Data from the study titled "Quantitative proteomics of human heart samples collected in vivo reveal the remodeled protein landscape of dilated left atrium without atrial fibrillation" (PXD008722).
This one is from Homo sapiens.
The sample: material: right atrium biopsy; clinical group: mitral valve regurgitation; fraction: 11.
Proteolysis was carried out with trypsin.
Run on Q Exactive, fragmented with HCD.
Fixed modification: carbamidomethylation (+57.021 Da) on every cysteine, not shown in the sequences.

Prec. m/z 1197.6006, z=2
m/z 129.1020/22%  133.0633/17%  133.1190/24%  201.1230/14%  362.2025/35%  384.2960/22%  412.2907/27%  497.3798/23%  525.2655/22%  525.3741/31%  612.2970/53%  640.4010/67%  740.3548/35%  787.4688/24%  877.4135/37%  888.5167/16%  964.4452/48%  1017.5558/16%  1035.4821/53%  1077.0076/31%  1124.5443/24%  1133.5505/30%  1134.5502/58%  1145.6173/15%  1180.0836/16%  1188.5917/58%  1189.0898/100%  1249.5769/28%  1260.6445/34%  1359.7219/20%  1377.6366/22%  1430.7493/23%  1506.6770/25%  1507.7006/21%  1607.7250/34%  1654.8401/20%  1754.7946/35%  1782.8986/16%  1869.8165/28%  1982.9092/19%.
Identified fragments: 362.2025 = y3 +SQK, 525.2655 = y4 +Y, 612.2970 = y5 +S, 740.3548 = y6 +Q, 877.4135 = y7 +H, 964.4452 = y8 +S, 1035.4821 = y9 +A, 1134.5502 = y10 +V, 1249.5769 = y11 +D, 1377.6366 = y12 +Q, 1506.6770 = y13 +E, 1607.7250 = y14 +T, 1754.7946 = y15 +F, 1869.8165 = y16 +D, 1982.9092 = y17 +L, 1077.0076 = y19++ +GI, 1133.5505 = y20++ +L, 412.2907 = b4, 525.3741 = b5 +L, 640.4010 = b6 +D, 787.4688 = b7 +F, 888.5167 = b8 +T, 1017.5558 = b9 +E, 1145.6173 = b10 +Q, 1260.6445 = b11 +D, 1359.7219 = b12 +V, 1430.7493 = b13 +A, 1654.8401 = b15 +SH, 1782.8986 = b16 +Q, 1124.5443 = b20++, 129.1020 = y1-H2O, 384.2960 = a4, 497.3798 = a5, 1188.5917 = precursor-H2O++, 1189.0898 = precursor-NH3++
Proposed peptide: KLGILDFTEQDVASHQSYSQK
Reliability: 99%
Next best: none
Modifications: none
Elemental formula: C105H164N28O36
Calculated mass: 2393.1863 Da
Intensity explained: 93%
Measured neutral mass: 2393.187 Da